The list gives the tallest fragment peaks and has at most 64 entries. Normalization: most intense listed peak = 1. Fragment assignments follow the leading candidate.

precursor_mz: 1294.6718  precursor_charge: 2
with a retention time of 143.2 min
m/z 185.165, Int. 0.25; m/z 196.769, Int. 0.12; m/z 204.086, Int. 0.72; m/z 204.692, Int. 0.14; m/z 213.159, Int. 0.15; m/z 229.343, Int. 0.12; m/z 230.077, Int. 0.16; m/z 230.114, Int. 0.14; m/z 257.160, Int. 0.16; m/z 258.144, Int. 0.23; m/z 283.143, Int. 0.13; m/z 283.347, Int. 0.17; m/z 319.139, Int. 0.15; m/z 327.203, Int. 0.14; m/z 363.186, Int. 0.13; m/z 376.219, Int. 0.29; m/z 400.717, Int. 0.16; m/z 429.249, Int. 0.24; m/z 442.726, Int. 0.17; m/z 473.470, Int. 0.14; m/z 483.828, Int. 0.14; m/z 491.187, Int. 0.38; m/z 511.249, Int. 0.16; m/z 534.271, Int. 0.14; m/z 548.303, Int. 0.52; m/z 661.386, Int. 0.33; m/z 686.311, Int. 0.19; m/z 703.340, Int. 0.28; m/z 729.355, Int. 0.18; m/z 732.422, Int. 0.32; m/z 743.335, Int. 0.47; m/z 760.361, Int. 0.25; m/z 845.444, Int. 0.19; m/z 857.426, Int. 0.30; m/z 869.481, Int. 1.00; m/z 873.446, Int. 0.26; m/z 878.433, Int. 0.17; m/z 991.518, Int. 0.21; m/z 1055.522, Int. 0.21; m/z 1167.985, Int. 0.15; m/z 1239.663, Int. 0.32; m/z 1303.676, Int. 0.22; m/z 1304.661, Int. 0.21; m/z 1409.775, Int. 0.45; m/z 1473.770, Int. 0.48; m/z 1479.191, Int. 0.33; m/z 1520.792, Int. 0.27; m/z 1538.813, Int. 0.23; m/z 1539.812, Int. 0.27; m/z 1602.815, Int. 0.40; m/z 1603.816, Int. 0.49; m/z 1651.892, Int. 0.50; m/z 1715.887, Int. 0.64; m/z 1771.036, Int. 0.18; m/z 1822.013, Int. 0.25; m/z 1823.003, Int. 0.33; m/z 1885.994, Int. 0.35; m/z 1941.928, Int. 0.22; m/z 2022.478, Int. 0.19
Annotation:
376.219 → y3
548.303 → y5
661.386 → y6
732.422 → y7
869.481 → y8
1303.676 → y12
1473.770 → y14
1602.815 → y15
1715.887 → y16
1885.994 → y18
213.159 → b2
327.203 → b3
703.340 → b6
760.361 → b7
873.446 → b8
257.160 → y2-H2O
258.144 → y2-NH3
429.249 → y4-H2O
1239.663 → y12-CH4SO
1409.775 → y14-CH4SO
1538.813 → y15-CH4SO
1651.892 → y16-CH4SO
1822.013 → y18-CH4SO
686.311 → b6-NH3
743.335 → b7-NH3
185.165 → a2
845.444 → a8
230.077 → int ND
230.114 → int TQ
319.139 → int NFG
491.187 → int NDNF
1539.812 → y15-CH4SO M+1
1603.816 → y15 M+1
1823.003 → y18-CH4SO M+1
Possible identities:
* VINDNFGIIEGLM[Oxidation]STVHAITATQK [very high, 99%]
Mods: oxidation on M13
Chemical formula: C113H186N30O37S
Share of listed intensity explained: 68%
Cleavages seen: 13 of 23
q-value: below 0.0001
Measured neutral mass: 2587.329 Da

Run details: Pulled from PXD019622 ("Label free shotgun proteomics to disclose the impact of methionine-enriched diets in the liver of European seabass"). Species: Dicentrarchus labrax. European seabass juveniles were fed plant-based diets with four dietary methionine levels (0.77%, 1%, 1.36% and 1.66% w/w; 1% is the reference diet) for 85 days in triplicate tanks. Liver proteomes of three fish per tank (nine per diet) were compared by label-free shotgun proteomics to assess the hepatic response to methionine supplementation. Conditions of this sample: material: liver; time: 85 days of feeding. enzyme=trypsin. Spectra from Q Exactive.